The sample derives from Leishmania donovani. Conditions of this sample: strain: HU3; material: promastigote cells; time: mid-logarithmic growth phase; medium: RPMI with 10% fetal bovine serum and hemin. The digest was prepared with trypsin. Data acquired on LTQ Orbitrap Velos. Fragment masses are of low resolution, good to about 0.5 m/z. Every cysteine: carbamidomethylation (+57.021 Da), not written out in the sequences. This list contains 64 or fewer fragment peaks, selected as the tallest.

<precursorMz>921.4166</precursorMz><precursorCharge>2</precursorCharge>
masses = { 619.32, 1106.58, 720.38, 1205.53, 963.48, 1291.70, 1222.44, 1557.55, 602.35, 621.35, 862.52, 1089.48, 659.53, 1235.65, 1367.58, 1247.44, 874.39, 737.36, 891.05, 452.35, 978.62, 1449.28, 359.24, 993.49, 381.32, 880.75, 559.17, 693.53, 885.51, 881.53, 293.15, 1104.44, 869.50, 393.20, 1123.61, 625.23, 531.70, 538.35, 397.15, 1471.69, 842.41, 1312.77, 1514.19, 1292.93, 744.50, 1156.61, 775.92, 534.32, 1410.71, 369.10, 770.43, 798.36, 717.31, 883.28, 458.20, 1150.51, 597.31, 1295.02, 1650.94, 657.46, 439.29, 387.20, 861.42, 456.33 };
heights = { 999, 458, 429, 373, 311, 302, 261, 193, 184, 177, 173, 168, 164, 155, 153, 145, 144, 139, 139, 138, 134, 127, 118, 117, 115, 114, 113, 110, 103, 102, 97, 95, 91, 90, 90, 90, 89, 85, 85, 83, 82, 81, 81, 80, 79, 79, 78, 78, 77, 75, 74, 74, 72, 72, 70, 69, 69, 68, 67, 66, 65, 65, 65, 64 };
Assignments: 393.20 y3 +FAR, 619.32 y5 +PE, 720.38 y6 +T, 963.48 y8 +NE, 1106.58 y9 +E[Methyl], 1291.70 y11 +GQ, 993.49 b8, 602.35 y5-NH3, 1089.48 y9-NH3, 534.32 b4-NH3, 861.42 b7-H2O, 1104.44 b9-H2O, 1205.53 b10-H2O
Hits:
1. VCQYGQE[Methyl]NETPEFAR | 0.90
Calculated monoisotopic mass: 1840.8050 Da
Error: +7.4 ppm
Matched intensity: 41%
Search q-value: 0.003
Observed mass: 1840.819 Da
Residues the ladder does not order: V1-Y4, G5-Q6, P11-E12, F13-R15